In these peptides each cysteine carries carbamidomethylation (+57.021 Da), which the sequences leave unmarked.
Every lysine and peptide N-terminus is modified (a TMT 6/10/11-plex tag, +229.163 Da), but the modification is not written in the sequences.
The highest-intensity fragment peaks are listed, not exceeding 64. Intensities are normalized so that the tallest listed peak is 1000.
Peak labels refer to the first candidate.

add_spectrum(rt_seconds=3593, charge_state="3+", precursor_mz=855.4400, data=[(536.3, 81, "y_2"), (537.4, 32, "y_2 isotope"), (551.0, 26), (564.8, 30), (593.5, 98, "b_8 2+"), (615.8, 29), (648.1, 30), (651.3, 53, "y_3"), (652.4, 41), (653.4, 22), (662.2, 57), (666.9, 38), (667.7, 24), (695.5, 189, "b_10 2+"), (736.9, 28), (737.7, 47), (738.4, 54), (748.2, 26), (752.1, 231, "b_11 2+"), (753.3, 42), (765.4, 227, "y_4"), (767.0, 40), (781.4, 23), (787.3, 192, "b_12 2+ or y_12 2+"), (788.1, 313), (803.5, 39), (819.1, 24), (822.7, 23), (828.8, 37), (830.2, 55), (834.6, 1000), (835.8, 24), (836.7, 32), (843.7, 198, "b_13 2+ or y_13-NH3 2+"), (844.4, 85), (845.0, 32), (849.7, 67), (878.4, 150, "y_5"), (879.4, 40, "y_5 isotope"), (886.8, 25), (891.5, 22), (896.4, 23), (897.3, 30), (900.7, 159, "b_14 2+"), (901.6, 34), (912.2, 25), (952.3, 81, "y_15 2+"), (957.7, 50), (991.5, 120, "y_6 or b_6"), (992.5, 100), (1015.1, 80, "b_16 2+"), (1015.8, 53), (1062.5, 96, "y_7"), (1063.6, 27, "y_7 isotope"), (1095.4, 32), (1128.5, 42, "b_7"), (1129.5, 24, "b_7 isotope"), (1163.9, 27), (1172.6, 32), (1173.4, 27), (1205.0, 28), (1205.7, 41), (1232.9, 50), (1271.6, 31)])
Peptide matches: {"WMDLSEHGFGLALLNDCK": "99%"}
PTMs: only the fixed ones
Chemical formula: C109[13C]8H180N26[15N]2O32S2
Monoisotopic mass: 2563.2969 Da
Mass error: +0.5 ppm
Intensity explained: 42%
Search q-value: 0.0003
Protein: Alpha-mannosidase 2C1 (MAN2C1, Q9NTJ4)
Position in protein: 855-872
Observed mass: 2563.298 Da
Order not fixed by the main ion series: W1-D3, L4-H7, F9-G10, A12-L13, C17-K18

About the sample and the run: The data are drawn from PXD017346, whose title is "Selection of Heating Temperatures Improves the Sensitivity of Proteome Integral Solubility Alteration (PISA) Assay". Taxonomy: Homo sapiens. Sample details: material: cell line lysate. The sample was digested using trypsin. Instrument = Orbitrap Fusion; fragmentation = CID. Expect fragment mass errors of up to 0.5 m/z.